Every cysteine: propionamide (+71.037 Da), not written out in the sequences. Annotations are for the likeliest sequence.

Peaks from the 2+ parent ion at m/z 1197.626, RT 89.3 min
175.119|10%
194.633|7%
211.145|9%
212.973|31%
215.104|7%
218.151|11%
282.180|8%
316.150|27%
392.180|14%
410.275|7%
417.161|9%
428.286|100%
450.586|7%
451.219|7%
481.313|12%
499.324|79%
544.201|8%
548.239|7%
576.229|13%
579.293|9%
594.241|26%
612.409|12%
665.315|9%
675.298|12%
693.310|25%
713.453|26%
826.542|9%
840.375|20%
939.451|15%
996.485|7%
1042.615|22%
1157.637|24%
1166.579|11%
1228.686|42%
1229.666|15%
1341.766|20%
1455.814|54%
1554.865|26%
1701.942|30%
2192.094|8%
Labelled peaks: 211.145 (int PL), 215.104 (int DV), 218.151 (y2), 282.180 (int IAP), 316.150 (b3), 392.180 (int DLY), 410.275 (y4-H2O), 428.286 (y4), 499.324 (y5), 576.229 (b5-H2O), 594.241 (b5), 612.409 (y6), 665.315 (a6), 675.298 (b6-H2O), 693.310 (b6), 713.453 (y7), 826.542 (y8), 840.375 (b7), 939.451 (b8), 1042.615 (y10), 1157.637 (y11), 1166.579 (b10), 1228.686 (y12), 1341.766 (y13), 1455.814 (y14), 1554.865 (y15), 1701.942 (y16)
Ranking:
  SDLYDVFVNLADSEITIAPLAK (99%)
Monoisotopic mass: 2393.2366 Da; Intensity explained: 83%; Bond coverage: 15 of 21; Source protein: DENN domain containing 10 (DENND10, A0ABI0NIS7); Position in protein: 248-269; Precursor neutral mass: 2393.237 Da

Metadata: The sample derives from Bos taurus. Experimental condition: strain: German Holstein; material: kidney cortex and medulla; medium: total mixed ration, 15% crude protein. Proteolysis: trypsin. The instrument in this experiment was Q Exactive HF.